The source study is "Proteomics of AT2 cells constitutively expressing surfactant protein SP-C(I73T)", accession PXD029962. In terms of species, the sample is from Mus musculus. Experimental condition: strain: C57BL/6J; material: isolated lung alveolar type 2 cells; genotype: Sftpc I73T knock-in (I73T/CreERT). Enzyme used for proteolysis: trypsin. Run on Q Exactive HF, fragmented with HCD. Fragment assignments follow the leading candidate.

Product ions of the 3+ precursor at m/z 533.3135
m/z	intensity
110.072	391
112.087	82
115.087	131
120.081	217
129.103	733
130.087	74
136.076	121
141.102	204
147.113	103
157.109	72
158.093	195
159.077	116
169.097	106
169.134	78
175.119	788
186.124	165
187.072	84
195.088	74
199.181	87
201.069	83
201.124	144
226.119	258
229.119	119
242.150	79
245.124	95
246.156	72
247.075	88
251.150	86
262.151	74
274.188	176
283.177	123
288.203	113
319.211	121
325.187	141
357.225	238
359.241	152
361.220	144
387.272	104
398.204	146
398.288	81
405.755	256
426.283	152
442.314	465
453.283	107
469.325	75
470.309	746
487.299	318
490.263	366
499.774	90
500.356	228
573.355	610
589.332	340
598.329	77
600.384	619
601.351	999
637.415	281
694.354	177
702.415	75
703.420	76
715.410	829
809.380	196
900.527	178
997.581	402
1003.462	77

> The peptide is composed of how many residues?
Length: 13 residues.

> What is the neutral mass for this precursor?
Take the m/z, subtract 1.00728, multiply what remains by 3, and you get 1596.919 Da.

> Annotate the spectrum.
- immonium R-17, 112.087
- b2-17^2, 120.081
- y1-18, 157.109
- y1-17, 158.093
- y1, 175.119
- VT internal, 201.124
- DI internal, 229.119
- IQ internal, 242.150
- y2, 246.156
- PK[+57.0215] internal, 283.177
- b3, 357.225
- y3, 359.241
- PK[+57.0215]D internal, 398.204
- a4, 442.314
- b4-17, 453.283
- b4, 470.309
- y4, 487.299
- b8^2, 499.774
- a5, 573.355
- y5, 600.384
- b5, 601.351
- y6, 715.410
- y7, 900.527
- y8, 997.581

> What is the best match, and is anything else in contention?
RVTIMPK[+57.0215]DIQLAR [0.90]

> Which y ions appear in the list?
y1, y2, y3, y4, y5, y6, y7 and y8.

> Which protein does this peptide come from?
Histone H3.3 (H3-3a, P84244), residues 117 to 129; it is shared, with other genes numbering 8.